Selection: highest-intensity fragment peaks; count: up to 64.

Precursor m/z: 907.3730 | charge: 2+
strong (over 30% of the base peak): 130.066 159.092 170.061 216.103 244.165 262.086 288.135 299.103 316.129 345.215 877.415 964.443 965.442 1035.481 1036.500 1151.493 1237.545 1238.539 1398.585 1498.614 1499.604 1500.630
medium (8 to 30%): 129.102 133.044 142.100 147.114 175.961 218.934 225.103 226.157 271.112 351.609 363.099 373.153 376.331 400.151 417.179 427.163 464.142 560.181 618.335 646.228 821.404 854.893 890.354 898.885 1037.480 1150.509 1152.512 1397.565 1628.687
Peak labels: y1-H2O (129.102), C(cam) immonium (133.044), y1 (147.114), W immonium (159.092), y2-H2O (226.157), y2 (244.165), int(TC(+57.02)) (262.086), a2 (288.135), b2 (316.129), y3 (345.215), int(C(+57.02)SD) (363.099), b3 (417.179), y5 (618.335), b5-H2O (646.228), y8 (877.415), y9 (964.443), y10 (1035.481), y11 (1150.509), y12 (1237.545), y13 (1397.565), y14 (1498.614)
Sequences that fit: {"WETC(+57.02)SDASGSDC(+57.02)LTPK": "99%"}
PTMs: carbamidomethylation on C4 and carbamidomethylation on C12
Theoretical neutral mass: 1812.7295 Da
Error: +1.1 ppm
Matched intensity: 47%
Bonds covered: 11 of 15
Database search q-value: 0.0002
From protein: DNA, SC102 (AO090102000263, Q2UAS3)
Position in protein: 114-129
Neutral mass: 1812.731 Da

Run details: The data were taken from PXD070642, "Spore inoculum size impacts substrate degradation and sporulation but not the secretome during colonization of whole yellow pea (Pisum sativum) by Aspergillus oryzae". The study covers Lathyrus oleraceus and Aspergillus oryzae RIB40. Enzyme used for proteolysis: trypsin. Mass spectrometer: Orbitrap Exploris 480.